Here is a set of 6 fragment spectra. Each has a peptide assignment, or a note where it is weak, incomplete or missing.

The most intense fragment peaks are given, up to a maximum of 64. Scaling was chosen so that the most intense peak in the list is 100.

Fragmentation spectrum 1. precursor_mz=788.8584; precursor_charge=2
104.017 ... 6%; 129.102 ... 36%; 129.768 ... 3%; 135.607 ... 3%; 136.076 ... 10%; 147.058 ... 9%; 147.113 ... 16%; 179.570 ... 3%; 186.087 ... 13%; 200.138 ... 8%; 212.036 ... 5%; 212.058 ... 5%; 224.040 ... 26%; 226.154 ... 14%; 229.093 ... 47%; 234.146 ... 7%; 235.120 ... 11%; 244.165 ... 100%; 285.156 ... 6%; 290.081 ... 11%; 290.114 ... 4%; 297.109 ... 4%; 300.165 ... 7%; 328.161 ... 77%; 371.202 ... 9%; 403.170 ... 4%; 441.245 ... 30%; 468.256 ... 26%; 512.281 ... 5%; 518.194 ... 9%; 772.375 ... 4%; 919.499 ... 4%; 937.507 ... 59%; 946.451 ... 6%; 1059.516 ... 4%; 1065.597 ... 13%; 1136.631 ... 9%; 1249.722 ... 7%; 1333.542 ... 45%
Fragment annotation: {"129.102": "y1-H2O", "147.058": "a1", "147.113": "y1", "226.154": "y2-H2O", "244.165": "y2", "290.081": "b2", "403.170": "b3", "518.194": "b4", "946.451": "y7", "1059.516": "y8", "1333.542": "b10"}
Proposed sequence: C[+71.0371]DLDIC[+71.0371]EQRDPK
Reliability: very likely, 90%

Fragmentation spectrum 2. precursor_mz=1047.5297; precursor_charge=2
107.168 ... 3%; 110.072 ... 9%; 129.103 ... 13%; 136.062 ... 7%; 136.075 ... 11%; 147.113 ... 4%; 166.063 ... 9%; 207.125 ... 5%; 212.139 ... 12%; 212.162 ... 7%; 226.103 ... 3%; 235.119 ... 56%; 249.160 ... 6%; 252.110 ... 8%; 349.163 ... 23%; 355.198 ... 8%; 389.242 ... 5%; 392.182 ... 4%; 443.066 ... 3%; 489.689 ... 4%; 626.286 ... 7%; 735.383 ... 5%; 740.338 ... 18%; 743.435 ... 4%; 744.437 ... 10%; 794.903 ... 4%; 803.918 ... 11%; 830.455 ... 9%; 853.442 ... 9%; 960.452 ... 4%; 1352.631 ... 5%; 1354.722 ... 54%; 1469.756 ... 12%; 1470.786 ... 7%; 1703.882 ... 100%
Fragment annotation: {"110.072": "imm(H)", "129.103": "y1-H2O", "136.075": "imm(Y)", "147.113": "y1", "249.160": "a2", "349.163": "int. PHN", "355.198": "int. PEK", "389.242": "y3", "392.182": "b3", "626.286": "b5", "740.338": "b6", "743.435": "y6", "794.903": "y14-NH3++", "830.455": "y7", "1354.722": "y12"}
Proposed sequence: YIDPHNPDQLASPEKLEK
Reliability: very likely, 90%

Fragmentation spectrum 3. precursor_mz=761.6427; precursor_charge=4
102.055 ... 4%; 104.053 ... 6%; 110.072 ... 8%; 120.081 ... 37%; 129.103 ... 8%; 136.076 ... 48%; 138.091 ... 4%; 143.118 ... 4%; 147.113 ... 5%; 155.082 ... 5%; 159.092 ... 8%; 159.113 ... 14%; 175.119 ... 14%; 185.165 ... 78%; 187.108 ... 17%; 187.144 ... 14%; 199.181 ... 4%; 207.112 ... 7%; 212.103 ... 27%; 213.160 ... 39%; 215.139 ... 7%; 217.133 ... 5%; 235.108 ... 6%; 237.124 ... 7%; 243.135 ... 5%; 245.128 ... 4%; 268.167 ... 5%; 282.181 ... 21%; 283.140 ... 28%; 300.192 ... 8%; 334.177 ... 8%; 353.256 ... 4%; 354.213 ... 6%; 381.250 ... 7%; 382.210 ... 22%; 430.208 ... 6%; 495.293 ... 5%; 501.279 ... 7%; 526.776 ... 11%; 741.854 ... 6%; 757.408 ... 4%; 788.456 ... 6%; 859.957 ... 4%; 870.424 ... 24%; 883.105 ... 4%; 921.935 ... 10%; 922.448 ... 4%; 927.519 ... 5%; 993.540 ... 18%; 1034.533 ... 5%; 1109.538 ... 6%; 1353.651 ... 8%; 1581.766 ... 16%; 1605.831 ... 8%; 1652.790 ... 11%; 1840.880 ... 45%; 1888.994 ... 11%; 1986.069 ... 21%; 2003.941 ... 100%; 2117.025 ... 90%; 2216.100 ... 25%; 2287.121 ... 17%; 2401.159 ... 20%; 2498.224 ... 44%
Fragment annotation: {"102.055": "imm(E)", "104.053": "imm(M)", "110.072": "imm(H)", "120.081": "imm(F)", "136.076": "imm(Y)", "159.092": "imm(W)", "159.113": "int. VS-CO", "175.119": "y1", "185.165": "a2", "187.108": "int. VS", "212.103": "int. PN", "213.160": "b2", "217.133": "int. FP-CO", "245.128": "int. FP", "282.181": "b3-H2O", "283.140": "int. PNA", "300.192": "b3", "334.177": "int. SVF", "381.250": "b4-H2O", "382.210": "int. PNAV", "430.208": "int. FPNA", "495.293": "int. PNAVI", "526.776": "y8++", "741.854": "y11++", "870.424": "y14++", "1034.533": "y8-H2O", "1353.651": "y10", "1581.766": "y12", "1652.790": "y13", "1840.880": "y15", "2003.941": "y16", "2117.025": "y17", "2216.100": "y18", "2287.121": "y19", "2401.159": "y20", "2498.224": "y21"}
Proposed sequence: LVSVFPNAVIYTSAVEWDEMRHPNIR
Reliability: near certain, 99%

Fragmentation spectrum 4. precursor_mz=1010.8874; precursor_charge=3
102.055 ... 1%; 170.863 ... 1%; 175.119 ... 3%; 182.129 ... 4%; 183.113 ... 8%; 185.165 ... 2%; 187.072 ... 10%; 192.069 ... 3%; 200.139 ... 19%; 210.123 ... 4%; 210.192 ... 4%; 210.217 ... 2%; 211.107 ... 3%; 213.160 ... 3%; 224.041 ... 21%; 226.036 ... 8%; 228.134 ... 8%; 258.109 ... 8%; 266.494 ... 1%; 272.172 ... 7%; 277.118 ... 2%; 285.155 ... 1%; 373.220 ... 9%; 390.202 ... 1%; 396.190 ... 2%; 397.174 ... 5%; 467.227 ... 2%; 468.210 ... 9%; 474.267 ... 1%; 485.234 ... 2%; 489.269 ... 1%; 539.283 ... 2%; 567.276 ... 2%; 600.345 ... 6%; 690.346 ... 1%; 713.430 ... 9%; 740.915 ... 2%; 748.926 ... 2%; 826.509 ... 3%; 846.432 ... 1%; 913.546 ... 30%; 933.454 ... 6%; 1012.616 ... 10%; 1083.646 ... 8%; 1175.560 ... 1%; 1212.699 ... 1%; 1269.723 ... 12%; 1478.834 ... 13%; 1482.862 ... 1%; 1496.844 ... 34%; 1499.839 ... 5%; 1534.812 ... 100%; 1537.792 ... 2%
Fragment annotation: {"102.055": "imm(E)", "748.926": "b14++", "1212.699": "b23++", "1478.834": "b14-H2O", "1496.844": "b14", "1534.812": "y15"}
Proposed sequence: HNSGLLIFAIIVAFVIPEVFSVGMGNASK
Reliability: toss-up, 40%

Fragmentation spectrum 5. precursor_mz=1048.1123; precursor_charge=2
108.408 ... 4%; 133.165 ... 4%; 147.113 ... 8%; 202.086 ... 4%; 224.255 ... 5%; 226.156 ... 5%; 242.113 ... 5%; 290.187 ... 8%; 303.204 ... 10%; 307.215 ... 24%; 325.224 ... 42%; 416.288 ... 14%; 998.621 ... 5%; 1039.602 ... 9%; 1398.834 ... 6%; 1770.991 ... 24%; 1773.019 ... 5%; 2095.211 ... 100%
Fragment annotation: {"147.113": "y1", "226.156": "b2", "303.204": "y3", "307.215": "b3-H2O", "325.224": "b3", "416.288": "y4", "1039.602": "precursor-NH3++", "1398.834": "y13", "1770.991": "y16", "2095.211": "precursor"}
Proposed sequence: KPVPFQELLNEIASLLGVK
Reliability: very likely, 90%

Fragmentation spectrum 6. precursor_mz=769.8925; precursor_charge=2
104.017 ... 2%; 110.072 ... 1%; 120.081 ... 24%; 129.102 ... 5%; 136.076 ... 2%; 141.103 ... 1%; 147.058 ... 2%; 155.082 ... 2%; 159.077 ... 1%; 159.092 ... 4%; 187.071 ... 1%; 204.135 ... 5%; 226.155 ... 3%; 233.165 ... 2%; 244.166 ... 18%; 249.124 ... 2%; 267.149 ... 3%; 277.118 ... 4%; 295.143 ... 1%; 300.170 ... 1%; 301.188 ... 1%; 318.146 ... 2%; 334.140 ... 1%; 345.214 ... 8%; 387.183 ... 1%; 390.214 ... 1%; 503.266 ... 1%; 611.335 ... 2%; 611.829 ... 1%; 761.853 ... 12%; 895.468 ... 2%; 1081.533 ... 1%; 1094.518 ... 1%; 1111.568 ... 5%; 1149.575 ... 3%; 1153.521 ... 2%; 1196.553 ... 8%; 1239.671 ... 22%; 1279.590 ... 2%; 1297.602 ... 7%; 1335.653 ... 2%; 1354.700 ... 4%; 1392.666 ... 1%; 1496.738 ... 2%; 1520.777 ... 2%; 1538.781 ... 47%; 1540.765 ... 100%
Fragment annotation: {"120.081": "imm(F)", "129.102": "y1-H2O", "159.092": "imm(W)", "204.135": "y2", "390.214": "y3", "1149.575": "b11", "1335.653": "b12", "1392.666": "b13", "1538.781": "precursor"}
Proposed sequence: RLAIEMGSSFGWGK
Reliability: toss-up, 60%

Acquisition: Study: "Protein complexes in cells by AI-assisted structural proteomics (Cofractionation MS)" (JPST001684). Organism(s): Bacillus subtilis subsp. subtilis str. 168. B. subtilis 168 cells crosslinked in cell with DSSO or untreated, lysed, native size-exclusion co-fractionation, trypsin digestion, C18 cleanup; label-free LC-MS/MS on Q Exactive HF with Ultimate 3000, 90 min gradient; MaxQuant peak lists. Digested with trypsin.